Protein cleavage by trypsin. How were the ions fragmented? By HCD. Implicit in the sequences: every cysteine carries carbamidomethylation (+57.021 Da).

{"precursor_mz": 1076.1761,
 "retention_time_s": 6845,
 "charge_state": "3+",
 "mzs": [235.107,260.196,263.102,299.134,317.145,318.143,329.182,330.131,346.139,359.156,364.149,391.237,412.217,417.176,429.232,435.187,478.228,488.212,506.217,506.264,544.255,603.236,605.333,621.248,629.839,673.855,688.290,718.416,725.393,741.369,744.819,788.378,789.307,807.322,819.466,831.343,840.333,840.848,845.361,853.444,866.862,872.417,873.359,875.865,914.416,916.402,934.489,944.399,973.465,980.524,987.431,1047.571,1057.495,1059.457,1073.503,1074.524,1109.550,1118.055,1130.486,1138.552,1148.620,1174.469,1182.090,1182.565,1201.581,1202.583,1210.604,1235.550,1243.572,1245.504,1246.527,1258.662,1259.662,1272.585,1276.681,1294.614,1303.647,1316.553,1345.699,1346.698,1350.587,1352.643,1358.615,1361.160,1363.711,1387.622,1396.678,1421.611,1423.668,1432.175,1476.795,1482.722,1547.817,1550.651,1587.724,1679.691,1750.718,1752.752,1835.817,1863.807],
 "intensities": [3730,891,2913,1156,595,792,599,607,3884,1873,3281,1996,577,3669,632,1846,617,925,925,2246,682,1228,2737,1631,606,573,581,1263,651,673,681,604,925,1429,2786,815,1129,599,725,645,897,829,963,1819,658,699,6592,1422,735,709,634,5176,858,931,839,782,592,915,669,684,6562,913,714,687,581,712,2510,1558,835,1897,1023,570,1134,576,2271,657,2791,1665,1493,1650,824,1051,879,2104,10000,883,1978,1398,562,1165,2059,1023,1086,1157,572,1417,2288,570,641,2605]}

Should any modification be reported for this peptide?
Yes, namely deamidation on N1.

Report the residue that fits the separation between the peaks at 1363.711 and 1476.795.
Between the peaks lies a gap of 113.084, matching leucine or isoleucine (L/I), for which the residue mass is 113.084.

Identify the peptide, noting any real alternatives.
* N(deam)FTAADWGQSRDAEEAISQTIDTIVDMIK - 99%

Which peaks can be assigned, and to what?
260.196 [y2], 391.237 [y3], 506.264 [y4], 605.333 [y5], 718.416 [y6], 819.466 [y7], 934.489 [y8], 1047.571 [y9], 1148.620 [y10], 1276.681 [y11], 1363.711 [y12], 1476.795 [y13], 1547.817 [y14], 1118.055 [y20++], 1182.090 [y21++], 1210.604 [y22++], 1303.647 [y23++], 1396.678 [y25++], 1432.175 [y26++], 1482.722 [y27++], 263.102 [b2], 364.149 [b3], 435.187 [b4], 506.217 [b5], 621.248 [b6], 807.322 [b7], 1235.550 [b11], 1350.587 [b12], 1421.611 [b13], 1550.651 [b14], 1679.691 [b15], 840.333 [b15++], 1750.718 [b16], 875.865 [b16++], 1863.807 [b17], 1258.662 [y11-H2O], 1259.662 [y11-NH3], 629.839 [y11-H2O++], 1345.699 [y12-H2O], 1346.698 [y12-NH3], 673.855 [y12-NH3++], 1109.550 [y20-NH3++], 1201.581 [y22-H2O++], 1294.614 [y23-H2O++], 1423.668 [y26-NH3++], 346.139 [b3-H2O], 417.176 [b4-H2O], 488.212 [b5-H2O], 603.236 [b6-H2O], 789.307 [b7-H2O], 831.343 [b15-H2O++], 866.862 [b16-H2O++], 1246.527 [b23-NH3++], 1352.643 [b25-NH3++], 235.107 [a2], 478.228 [a5], 1835.817 [a17], 299.134 [int. SQT-H2O], 317.145 [int. SQT], 329.182 [int. ISQ], 330.131 [int. AEE], 359.156 [int. TAAD], 429.232 [int. DTIV]

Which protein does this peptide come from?
Collagen alpha-1(VI) chain (COL6A1, P12109), residues 212 to 240.

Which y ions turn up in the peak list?
y2, y3, y4, y5, y6, y7, y8, y9, y10, y11, y12, y13, y14, y20, y21, y22, y23, y25, y26 and y27.

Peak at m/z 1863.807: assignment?
m/z 1863.807 is due to b17, that is, the first 17 residues (NFTAADWGQSRDAEEAI), charge 1+.